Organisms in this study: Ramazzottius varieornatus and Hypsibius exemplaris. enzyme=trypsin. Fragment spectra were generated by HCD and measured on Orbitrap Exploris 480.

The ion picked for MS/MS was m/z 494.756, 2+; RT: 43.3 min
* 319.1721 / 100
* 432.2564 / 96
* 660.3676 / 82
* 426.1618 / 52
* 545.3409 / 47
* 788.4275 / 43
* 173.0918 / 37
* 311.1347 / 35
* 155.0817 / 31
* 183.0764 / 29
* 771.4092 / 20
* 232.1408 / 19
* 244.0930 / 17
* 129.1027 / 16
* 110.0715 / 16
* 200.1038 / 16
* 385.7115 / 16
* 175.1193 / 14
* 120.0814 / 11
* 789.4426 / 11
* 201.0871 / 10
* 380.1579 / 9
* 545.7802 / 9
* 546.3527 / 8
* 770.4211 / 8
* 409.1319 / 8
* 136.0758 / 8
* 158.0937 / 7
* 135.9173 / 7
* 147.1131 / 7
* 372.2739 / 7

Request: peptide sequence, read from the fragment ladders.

Precursor m/z 494.756, charge 2+, neutral mass 987.497 Da.

The y ions, taken from the C-terminus, build up from water plus a proton (19.018):
y1 175.1193: +156.1015 = R
y2 232.1408: +57.0215 = G
y3 319.1721: +87.0313 = S
y4 432.2564: +113.0843 = L/I
y5 545.3409: +113.0845 = L/I
y6 660.3676: +115.0267 = D
y7 788.4275: +128.0599 = Q
MH+ minus the last y ion: 200.08 = perhaps A + E (order unknown)

Together the steps give [gap 200.08]QDLLSGR, with each open stretch written as its mass. L stands for leucine or isoleucine, which have the same mass.

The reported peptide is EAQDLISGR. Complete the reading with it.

- EA: calculated 200.080, observed 200.08
Whole peptide: calculated 987.499 Da, measured 987.497.

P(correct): 0.99
Peak assignments: y1 175.1193 | y2 232.1408 | y3 319.1721 | y4 432.2564 | y5 545.3409 | y6 660.3676 | y7 788.4275 | b2 201.0871 | y1-NH3 158.0937 | y7-H2O 770.4211 | y7-H2O^2+ 385.7115 | b2-H2O 183.0764 | b3-H2O 311.1347 | b4-H2O 426.1618 | a2 173.0918 | int(AQ) 200.1038 | int(QD) 244.0930